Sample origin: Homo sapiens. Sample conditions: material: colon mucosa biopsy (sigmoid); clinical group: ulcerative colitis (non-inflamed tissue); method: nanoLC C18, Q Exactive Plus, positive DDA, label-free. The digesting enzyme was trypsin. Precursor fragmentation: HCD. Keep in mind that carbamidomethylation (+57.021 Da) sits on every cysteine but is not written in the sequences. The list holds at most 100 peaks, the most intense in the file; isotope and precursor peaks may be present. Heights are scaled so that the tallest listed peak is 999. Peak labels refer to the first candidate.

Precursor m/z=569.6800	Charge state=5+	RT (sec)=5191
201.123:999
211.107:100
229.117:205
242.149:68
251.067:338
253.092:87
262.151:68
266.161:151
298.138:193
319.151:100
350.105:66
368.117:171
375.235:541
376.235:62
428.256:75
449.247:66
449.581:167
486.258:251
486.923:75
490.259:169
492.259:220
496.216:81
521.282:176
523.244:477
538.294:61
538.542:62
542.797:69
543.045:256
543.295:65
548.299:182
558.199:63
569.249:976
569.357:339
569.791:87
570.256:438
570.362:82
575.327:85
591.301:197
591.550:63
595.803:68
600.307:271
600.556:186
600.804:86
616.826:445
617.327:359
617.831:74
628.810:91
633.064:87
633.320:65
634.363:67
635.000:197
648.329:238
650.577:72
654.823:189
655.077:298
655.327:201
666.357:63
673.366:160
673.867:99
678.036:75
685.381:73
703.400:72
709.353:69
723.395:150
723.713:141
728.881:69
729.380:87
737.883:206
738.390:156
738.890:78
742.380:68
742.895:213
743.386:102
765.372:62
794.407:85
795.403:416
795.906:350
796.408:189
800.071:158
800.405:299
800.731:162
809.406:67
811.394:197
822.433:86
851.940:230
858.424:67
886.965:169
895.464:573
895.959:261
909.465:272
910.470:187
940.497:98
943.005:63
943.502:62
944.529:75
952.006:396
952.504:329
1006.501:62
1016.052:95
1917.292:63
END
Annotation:
a2 201.123
y15^2 895.464
y3 375.235
y10^2 616.826
y13^2 795.403
y16^2 952.006
y10^2 13C 617.327
y13^2 13C 795.906
y16^2 13C 952.504
y20^3 13C 800.405
y15^2 13C 895.959
y6 648.329
y14^2 851.940
y12^3 492.259
y12^2 737.883
b2 229.117
y16^3 635.000
y5 591.301
y7 811.394
b3-H2O 298.138
y13^2 13C2 796.408
y9^2 548.299
internal-DDH 368.117
y4 490.259
y15-NH3^2 886.965
y11^2 673.366
y20^3 800.071
y12^2 13C 738.390
internal-HK 266.161
y18^3 723.395
b2-H2O 211.107
y11^2 13C 673.867
y17^2 1016.052
internal-DH 253.092
y12-NH3^2 729.380
internal-DDHK 496.216
y12^2 13C2 738.890
y10^2 13C2 617.831
y12-H2O^2 728.881
y2 262.151
y11^3 449.247
y16-H2O^2 943.005
y3 13C 376.235
y16-H2O^2 13C 943.502
Candidate sequences:
1. EVSMDDHKLSLDELHRKYGTDLSR 0.90
Modifications: none
Theoretical neutral mass: 2843.3872 Da
Matched intensity: 54%
Backbone bonds with an ion: 18 of 23
From protein: Sodium/potassium-transporting ATPase subunit alpha-1 (ATP1A1, P05023)
Residues: 38-61
Observed mass: 2843.364 Da
Residues the ladder does not order: E1-V2, S3-M4, R16-K17, S23-R24